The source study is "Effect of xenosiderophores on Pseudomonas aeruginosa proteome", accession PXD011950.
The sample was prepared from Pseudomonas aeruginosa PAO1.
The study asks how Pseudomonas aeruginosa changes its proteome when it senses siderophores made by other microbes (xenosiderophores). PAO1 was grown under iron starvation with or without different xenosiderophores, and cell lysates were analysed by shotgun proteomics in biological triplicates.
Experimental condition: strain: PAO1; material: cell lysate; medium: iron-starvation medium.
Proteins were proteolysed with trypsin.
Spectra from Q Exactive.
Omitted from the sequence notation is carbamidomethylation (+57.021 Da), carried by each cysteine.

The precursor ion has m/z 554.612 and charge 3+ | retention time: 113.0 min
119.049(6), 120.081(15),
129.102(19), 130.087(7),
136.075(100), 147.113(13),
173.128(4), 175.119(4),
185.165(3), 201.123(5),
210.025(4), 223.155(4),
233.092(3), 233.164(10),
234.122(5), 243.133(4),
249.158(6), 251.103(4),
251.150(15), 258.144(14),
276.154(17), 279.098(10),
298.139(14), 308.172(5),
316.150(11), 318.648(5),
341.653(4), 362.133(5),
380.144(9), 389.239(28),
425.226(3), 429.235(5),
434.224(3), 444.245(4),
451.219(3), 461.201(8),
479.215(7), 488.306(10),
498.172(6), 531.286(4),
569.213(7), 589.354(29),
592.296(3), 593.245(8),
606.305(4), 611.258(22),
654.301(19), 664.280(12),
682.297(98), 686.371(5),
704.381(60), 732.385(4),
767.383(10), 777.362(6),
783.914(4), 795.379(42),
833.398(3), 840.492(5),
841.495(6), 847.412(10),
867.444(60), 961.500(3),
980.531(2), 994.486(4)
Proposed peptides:
  LHGMGDALYDTVIEK 99%
Modifications: none; Calculated monoisotopic mass: 1660.8131 Da; Bond coverage: 11 of 14; Protein: Bifunctional protein PutA (putA, Q9I5F6); Protein's organism: Pseudomonas aeruginosa
What each peak is: 129.102 -> y1-H2O, 130.087 -> y1-NH3, 136.075 -> Y immonium, 147.113 -> y1, 173.128 -> int. TV-CO, 201.123 -> int. TV, 223.155 -> a2, 243.133 -> int. IE, 251.103 -> int. YD-CO, 251.150 -> b2, 258.144 -> y2-H2O, 276.154 -> y2, 279.098 -> int. YD, 298.139 -> int. DTV-H2O, 308.172 -> b3, 316.150 -> int. DTV, 341.653 -> b7 2+, 362.133 -> int. YDT-H2O, 380.144 -> int. YDT, 389.239 -> y3, 429.235 -> int. DTVI, 434.224 -> y7 2+, 479.215 -> int. YDTV, 488.306 -> y4, 589.354 -> y5, 593.245 -> b6-H2O, 611.258 -> b6, 654.301 -> a7, 664.280 -> b7-H2O, 682.297 -> b7, 686.371 -> y6-H2O, 704.381 -> y6, 767.383 -> a8, 795.379 -> b8, 867.444 -> y7, 980.531 -> y8